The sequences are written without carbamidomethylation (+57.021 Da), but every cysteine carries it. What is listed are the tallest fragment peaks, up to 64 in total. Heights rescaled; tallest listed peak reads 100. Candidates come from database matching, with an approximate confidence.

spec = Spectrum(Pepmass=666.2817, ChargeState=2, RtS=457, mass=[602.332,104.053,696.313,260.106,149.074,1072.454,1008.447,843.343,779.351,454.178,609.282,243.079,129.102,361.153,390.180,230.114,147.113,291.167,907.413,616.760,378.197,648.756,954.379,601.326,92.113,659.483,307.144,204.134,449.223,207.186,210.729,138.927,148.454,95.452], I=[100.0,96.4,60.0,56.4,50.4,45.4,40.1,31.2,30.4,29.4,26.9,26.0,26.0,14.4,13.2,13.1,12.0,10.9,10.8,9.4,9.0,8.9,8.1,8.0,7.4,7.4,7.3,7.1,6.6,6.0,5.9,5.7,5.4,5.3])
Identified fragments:
104.053: Imm-M
696.313: y8
260.106: b2
1072.454: y11
843.343: y9
779.351: y9-CH4SO
609.282: y7
243.079: b2-NH3
129.102: y1-H2O
361.153: b3
230.114: int. QT
147.113: y1
291.167: y3
907.413: y10-CH4SO
378.197: y4
204.134: y2
Leading candidate: MQTQM(ox)SGSSSSGK
Confidence: almost certain, 99%
Molecular formula: C49H86N16O23S2
Calculated mass: 1330.5493 Da
Precursor error: -0.4 ppm
Explained intensity: 59%
Protein match: Pyruvate kinase (MEDL_53070, A0A8S3U4G4)
Neutral mass: 1330.549 Da

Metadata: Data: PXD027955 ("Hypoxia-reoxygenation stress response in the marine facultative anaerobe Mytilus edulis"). The specimen is from Mytilus edulis. Sample details: material: digestive gland mitochondria; extract: phosphoprotein enrichment; treatment: hypoxia-reoxygenation (10 min anoxia, 15 min reoxygenation). Digestion: trypsin. Recorded on Q Exactive.